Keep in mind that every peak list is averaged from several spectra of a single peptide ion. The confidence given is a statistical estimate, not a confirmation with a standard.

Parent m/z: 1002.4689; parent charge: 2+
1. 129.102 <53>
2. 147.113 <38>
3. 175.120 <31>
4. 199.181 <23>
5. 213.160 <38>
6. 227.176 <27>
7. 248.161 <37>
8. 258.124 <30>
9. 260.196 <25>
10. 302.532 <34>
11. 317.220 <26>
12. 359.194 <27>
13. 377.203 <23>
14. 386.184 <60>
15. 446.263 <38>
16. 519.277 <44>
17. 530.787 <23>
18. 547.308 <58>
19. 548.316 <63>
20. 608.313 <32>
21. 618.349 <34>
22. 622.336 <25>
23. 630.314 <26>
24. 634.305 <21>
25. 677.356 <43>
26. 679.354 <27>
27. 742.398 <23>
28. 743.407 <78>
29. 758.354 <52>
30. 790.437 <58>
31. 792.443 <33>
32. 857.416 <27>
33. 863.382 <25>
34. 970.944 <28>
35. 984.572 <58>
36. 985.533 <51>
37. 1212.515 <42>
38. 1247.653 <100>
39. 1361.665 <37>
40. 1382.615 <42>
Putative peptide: LLNSGHGIFSDNDEQETK (99%)
Modified residues: none
Calculated mass: 2002.9232 Da
Explained intensity: 29%
Assigned peaks: 129.102 -> y1-H2O | 147.113 -> y1 | 199.181 -> a2 | 227.176 -> b2 | 248.161 -> y2 | 359.194 -> y3-H2O | 377.203 -> y3 | 622.336 -> b6 | 634.305 -> y5 | 679.354 -> b7 | 792.443 -> b8 | 863.382 -> y7 | 1212.515 -> y10 | 1382.615 -> y12

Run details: The specimen is from Escherichia coli. The data were collected using HCD fragmentation.